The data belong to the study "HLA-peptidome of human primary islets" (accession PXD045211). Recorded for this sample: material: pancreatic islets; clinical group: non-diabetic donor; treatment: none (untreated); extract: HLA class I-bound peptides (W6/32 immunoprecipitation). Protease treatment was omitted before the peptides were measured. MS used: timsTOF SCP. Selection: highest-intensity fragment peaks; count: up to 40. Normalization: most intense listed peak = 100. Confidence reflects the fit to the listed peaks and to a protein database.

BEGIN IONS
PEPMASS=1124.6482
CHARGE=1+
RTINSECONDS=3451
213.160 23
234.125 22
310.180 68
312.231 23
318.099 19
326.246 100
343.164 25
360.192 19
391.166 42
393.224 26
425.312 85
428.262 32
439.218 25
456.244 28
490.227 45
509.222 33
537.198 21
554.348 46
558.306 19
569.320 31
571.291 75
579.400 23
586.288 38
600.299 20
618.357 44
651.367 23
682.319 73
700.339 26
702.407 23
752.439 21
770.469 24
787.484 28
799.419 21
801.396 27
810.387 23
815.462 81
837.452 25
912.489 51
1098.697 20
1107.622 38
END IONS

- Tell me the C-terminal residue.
  K (lysine).

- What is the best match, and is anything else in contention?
  IVLVENFYK - near certain

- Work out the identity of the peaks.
  y2 310.180, y4 571.291, y5 700.339, y6 799.419, y7 912.489, b2 213.160, b3 326.246, b4 425.312, b5 554.348, b7 815.462, y5-H2O 682.319, b6-NH3 651.367, a7 787.484, precursor-NH3 1107.622, int(VLV) 312.231, int(VEN) 343.164, int(ENF) 391.166, int(LVEN) 456.244, int(VENF) 490.227

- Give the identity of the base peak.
  m/z 326.246 is assigned as b3, that is, the first 3 residues (IVL), charge 1+.

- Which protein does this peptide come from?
  Protein S100-A16 (S100A16, Q96FQ6), residues 13 to 21.

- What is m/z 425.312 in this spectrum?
  m/z 425.312 is due to b4, that is, the first 4 residues (IVLV), charge 1+.